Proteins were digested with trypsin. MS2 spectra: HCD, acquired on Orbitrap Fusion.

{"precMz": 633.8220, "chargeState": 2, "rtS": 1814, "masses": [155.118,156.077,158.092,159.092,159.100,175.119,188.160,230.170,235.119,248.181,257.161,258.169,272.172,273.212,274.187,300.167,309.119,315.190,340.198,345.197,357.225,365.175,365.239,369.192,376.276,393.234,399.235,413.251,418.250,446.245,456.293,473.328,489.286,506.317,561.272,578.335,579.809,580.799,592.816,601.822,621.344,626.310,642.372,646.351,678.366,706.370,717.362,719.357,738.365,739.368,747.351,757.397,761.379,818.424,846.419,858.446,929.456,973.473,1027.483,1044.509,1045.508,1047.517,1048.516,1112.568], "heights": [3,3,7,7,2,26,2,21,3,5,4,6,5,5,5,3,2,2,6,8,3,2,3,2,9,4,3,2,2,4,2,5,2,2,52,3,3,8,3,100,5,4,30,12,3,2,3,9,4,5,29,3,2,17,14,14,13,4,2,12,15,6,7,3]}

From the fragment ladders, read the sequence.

Neutral precursor mass: 1265.629 Da, from m/z 633.8220 at charge 2+.

Starting from water plus a proton (19.018), the y series reads from the C-terminus:
y1 175.119: +156.101 = R
y2 274.187: +99.068 = V
y? 706.370: +432.183 = unidentified residues
Intact peptide (MH+) less the final y ion: 560.27 = unidentified residues

b ions read from the N-terminal end; the starting point is a proton (1.007):
b1 345.197: +344.190 = D with the terminal +229.16
b2 446.245: +101.048 = T
b3 561.272: +115.027 = D
b4 747.351: +186.079 = W
b5 846.419: +99.068 = V
Gap between the last b ion and the whole peptide (MH+, less water): 402.21 = unidentified residues

b 846.419 plus y 274.187 differs from the neutral mass plus two protons by 147.04 = M(+15.99)

The peptide matched here is [+229.1629]-DTDWVM[+15.9949]VR; its mass is calculated as 1265.628 Da.

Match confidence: confident, 99%
Interpreted peaks: y1-NH3 158.092, imm. W 159.092, y1 175.119, cleaved tag 230.170, y2-NH3 257.161, y2 274.187, b1 345.197, y3-CH4SO 357.225, a2 418.250, b2 446.245, y4-CH4SO 456.293, b3 561.272, precursor-CH4SO++ 601.822, y5-CH4SO 642.372, y5 706.370, a4 719.357, b4 747.351, y6-CH4SO 757.397, a5 818.424, b5 846.419, y7-CH4SO 858.446, b6-CH4SO 929.456